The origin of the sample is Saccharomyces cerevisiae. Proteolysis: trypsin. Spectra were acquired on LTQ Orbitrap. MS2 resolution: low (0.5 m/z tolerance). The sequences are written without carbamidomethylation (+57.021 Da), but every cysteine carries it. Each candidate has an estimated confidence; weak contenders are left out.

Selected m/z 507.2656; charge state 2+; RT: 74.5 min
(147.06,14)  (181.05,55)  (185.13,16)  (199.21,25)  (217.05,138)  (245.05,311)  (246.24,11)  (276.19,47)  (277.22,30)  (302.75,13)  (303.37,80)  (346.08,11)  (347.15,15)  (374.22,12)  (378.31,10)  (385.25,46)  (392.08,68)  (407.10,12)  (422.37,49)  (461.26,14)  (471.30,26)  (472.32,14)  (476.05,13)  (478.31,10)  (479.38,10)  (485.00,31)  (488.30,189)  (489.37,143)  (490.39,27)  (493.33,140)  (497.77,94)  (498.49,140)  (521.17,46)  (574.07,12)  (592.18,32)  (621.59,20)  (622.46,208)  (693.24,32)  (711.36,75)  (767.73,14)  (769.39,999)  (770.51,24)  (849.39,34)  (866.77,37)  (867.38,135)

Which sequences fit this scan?
1) DEFEALGVK(+6) (confidence 99%)

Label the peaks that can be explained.
422.37: y4+, 493.33: y5+, 622.46: y6+, 769.39: y7+, 385.25: y7++, 245.05: b2+, 392.08: b3+, 521.17: b4+, 592.18: b5+, 217.05: a2+, 498.49: parent-H2O++, 770.51: y7+ M+1

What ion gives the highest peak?
m/z 769.39 represents y7+, namely the last 7 residues (FEALGVK), charge 1+.